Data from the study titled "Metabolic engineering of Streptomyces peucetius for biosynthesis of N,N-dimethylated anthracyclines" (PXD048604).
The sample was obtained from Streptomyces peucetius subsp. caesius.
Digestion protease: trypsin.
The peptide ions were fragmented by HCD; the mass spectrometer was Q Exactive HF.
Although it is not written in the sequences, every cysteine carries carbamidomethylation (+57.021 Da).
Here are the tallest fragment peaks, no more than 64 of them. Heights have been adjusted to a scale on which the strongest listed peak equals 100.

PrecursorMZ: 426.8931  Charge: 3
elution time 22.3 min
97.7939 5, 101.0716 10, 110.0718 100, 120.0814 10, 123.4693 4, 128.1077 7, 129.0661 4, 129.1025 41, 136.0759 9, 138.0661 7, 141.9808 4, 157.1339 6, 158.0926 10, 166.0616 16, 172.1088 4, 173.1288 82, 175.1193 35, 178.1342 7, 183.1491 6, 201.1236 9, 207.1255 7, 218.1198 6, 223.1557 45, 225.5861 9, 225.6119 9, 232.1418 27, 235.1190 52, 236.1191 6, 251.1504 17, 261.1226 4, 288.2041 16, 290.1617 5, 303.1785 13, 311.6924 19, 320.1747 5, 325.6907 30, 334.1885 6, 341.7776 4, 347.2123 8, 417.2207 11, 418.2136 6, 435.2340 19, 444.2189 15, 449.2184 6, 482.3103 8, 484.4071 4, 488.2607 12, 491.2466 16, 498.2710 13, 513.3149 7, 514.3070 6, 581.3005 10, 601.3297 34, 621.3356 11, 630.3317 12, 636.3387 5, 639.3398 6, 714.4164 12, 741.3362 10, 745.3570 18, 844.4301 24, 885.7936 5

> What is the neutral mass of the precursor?
1277.657 Da, found by subtracting 1.00728 from the m/z and multiplying the difference by 3.

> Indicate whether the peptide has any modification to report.
No.

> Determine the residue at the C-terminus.
R (arginine).

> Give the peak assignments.
y_1 +R at 175.12; y_2 +G at 232.14; y_3 +A at 303.18; y_4 +N at 417.22; y_5 +A at 488.26; y_7 +AA at 630.33; y_8 +D at 745.36; y_9 +V at 844.43; y_10++ +H at 491.25; b_2 +TV at 201.12; b_4 +PH at 435.23; b_4++ at 218.12; y_1-NH3 at 158.09; y_5-NH3++ at 236.12; a_2 at 173.13; int AG-CO at 101.07; int AG at 129.07; int PH-CO at 207.13; int PH at 235.12; int VPH at 334.19; immonium H at 110.07

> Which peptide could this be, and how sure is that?
TVPHVDAAANAGR - 0.99

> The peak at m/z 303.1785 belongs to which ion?
m/z 303.1785 represents y_3, namely the last 3 residues (AGR), charge 1+.

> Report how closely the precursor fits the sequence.
A theoretical m/z of 426.8898 puts the error at +7.7 ppm.